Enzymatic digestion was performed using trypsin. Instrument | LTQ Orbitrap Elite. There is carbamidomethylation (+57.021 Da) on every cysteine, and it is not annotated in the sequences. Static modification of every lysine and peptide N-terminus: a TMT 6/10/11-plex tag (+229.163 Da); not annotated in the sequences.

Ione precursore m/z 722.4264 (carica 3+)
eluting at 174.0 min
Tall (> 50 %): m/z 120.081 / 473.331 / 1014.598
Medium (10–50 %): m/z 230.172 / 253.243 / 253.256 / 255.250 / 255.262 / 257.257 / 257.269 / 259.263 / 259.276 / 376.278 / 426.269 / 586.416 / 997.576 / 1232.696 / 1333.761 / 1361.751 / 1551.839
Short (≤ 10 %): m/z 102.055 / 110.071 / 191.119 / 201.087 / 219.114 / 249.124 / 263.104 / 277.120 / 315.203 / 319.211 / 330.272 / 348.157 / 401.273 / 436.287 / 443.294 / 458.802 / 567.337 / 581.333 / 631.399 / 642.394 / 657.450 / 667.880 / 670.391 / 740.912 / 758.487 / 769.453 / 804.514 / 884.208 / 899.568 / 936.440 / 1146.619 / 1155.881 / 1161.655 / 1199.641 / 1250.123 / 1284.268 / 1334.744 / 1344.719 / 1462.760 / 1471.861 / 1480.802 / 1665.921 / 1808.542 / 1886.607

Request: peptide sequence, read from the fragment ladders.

Taking the precursor at m/z 722.4264 with its charge of 3+, we get a neutral mass of 2164.257 Da.

Beginning at water plus a proton (19.018), read the y ions from the C-terminus:
y1 376.278: +357.260 = K(+229.16)
y2 473.331: +97.053 = P
y3 586.416: +113.085 = L/I
y4 657.450: +71.034 = A
y5 804.514: +147.064 = F
Beyond the last y ion, up to the whole peptide (MH+): 1360.75 = a stretch that the mass alone does not identify

b ions in order from the N-terminus, measured from a proton (1.007):
b2 443.294: +442.287 = a gap, perhaps G + R, or N + V, after taking off the terminal +229.16
b? 899.568: +456.274 = a stretch that the mass alone does not identify
b? 1014.598: +115.030 = D
b? 1161.655: +147.057 = F
b? 1232.696: +71.041 = A
b? 1361.751: +129.055 = E

Result: {442.287}{456.274}DFAEFALPK, incomplete where a mass is shown. I and L are not distinguished.

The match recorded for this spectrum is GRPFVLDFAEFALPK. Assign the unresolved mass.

442.287 Da is (tmt)-GR, whose residues add up to 442.286.
456.274 Da is PFVL, whose residues add up to 456.274.
Total: 2164.245 Da calculated, 2164.257 Da from the precursor.

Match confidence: almost certain
Marked peaks: 102.055 immonium E, 120.081 immonium F, 191.119 internal-FA-CO, 201.087 internal-AE, 219.114 internal-FA, 230.172 whole tag, 249.124 internal-EF-CO, 263.104 internal-DF, 277.120 internal-EF, 348.157 internal-FAE, 376.278 y_1, 426.269 b_2-NH3, 443.294 b_2, 473.331 y_2, 567.337 y_8-H2O(2+), 581.333 b_8(2+), 586.416 y_3, 657.450 y_4, 670.391 b_4-NH3, 769.453 b_5-NH3, 804.514 y_5, 899.568 b_6, 997.576 b_7-NH3, 1014.598 b_7, 1161.655 b_8, 1232.696 b_9, 1344.719 b_10-NH3, 1361.751 b_10